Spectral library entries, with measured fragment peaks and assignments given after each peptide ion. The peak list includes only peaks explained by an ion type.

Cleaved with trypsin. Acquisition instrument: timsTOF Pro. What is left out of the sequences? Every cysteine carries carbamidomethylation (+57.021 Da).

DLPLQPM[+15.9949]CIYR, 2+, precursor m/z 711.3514
326.172 : 4 <b3+>
339.201 : 14 <internal PLQ>
439.253 : 3 <b4+>
451.266 : 3 <y3+>
611.297 : 7 <y4+>
758.322 : 2 <y5+>
791.383 : 39 <y6-CH4SO+>
811.414 : 2 <b7+>
855.383 : 100 <y6+>
919.444 : 10 <y7-CH4SO+>
983.445 : 13 <y7+>
1096.519 : 14 <y8+>
1176.552 : 14 <y9-NH3+>
1193.576 : 100 <y9+>
Conf.: 99%

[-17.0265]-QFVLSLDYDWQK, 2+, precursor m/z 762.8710
229.117 : 3 <internal LD>
257.160 : 6 <y2-H2O+>
258.144 : 9 <y2-NH3+>
302.113 : 3 <internal DW>
330.177 : 8 <a3+>
358.174 : 46 <b3+>
429.233 : 5 <internal LSLD>
461.248 : 28 <y3+>
471.256 : 7 <b4+>
479.210 : 4 <internal SLDY>
507.206 : 8 <internal LDYD>
540.279 : 16 <b5-H2O+>
558.287 : 22 <b5+>
576.278 : 19 <y4+>
739.337 : 18 <y5+>
837.339 : 5 <y6-NH3+>
854.366 : 87 <y6+>
967.447 : 48 <y7+>
1054.481 : 100 <y8+>
1149.551 : 4 <y9-H2O+>
1167.562 : 33 <y9+>
Conf.: 99%

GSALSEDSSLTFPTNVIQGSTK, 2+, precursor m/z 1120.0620
329.178 : 2 <b4+>
392.212 : 2 <y4+>
520.273 : 6 <y5+>
527.247 : 1 <b6-H2O+>
545.256 : 2 <b6+>
633.356 : 9 <y6+>
642.274 : 1 <b7-H2O+>
660.285 : 6 <b7+>
729.298 : 2 <b8-H2O+>
747.314 : 3 <b8+>
816.336 : 2 <b9-H2O+>
834.345 : 4 <b9+>
919.434 : 2 <a10+>
929.417 : 8 <b10-H2O+>
947.428 : 6 <b10+>
947.519 : 1 <y9+>
1030.466 : 4 <b11-H2O+>
1044.565 : 40 <y10+>
1048.474 : 12 <b11+>
1177.532 : 8 <b12-H2O+>
1191.634 : 13 <y11+>
1195.546 : 6 <b12+>
1292.680 : 10 <y12+>
2239.104 : 100 <p+>
Conf.: 99%